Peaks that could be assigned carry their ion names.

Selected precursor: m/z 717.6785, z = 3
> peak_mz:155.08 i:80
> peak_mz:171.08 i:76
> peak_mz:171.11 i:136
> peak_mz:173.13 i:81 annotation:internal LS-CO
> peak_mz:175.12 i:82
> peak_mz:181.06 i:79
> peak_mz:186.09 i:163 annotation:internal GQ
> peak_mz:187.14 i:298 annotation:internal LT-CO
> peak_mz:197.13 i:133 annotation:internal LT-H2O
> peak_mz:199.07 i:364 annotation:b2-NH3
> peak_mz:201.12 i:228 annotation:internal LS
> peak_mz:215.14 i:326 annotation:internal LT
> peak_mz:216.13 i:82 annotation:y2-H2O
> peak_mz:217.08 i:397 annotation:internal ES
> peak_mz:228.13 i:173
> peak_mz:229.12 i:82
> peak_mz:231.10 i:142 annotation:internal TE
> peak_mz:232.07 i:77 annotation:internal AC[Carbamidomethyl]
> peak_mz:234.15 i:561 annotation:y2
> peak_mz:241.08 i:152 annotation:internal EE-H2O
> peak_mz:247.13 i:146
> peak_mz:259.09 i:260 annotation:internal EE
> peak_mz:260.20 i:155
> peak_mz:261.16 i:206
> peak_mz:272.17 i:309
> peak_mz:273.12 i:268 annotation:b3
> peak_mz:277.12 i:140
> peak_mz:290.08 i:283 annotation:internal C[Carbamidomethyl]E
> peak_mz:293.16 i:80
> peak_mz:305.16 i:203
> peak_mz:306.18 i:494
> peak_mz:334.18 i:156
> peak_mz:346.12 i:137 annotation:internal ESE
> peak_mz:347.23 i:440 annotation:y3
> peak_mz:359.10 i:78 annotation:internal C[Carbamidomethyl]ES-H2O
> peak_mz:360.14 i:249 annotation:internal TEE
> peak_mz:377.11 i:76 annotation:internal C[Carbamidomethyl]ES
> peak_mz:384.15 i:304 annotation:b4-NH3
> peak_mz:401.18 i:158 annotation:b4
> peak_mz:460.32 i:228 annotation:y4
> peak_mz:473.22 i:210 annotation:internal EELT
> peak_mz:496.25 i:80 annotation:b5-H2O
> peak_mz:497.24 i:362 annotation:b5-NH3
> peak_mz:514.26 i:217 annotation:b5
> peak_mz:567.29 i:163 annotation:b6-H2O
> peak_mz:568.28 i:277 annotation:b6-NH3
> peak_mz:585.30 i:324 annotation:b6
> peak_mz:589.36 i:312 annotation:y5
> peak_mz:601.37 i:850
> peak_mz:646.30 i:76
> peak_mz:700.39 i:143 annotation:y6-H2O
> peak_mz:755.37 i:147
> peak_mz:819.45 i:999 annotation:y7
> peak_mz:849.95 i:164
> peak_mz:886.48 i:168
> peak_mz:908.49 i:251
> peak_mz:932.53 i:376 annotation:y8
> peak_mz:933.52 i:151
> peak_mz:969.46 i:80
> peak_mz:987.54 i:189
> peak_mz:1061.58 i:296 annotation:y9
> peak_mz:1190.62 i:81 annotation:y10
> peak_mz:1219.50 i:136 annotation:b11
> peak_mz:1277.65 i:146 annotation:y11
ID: QSGQLAC[Carbamidomethyl]ESEELTEEILSK
Reliability: 99%
Chemical formula: C88H147N23O37S; Calculated mass: 2150.0049 Da; Mass error: +4.1 ppm; Intensity explained: 67%; Backbone bonds with an ion: 13 of 18; Order not fixed by the main ion series: Q1-G3, C7-E8, T13-E14, S18-K19

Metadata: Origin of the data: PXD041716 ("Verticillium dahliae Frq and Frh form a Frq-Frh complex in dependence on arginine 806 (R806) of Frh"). organism=Verticillium dahliae JR2. Sample details: strain: JR2; material: mycelium; medium: simulated xylem medium (liquid); time: 2 days. Enzymatic digestion was performed using trypsin. MS/MS on Q Exactive HF, fragmentation by HCD.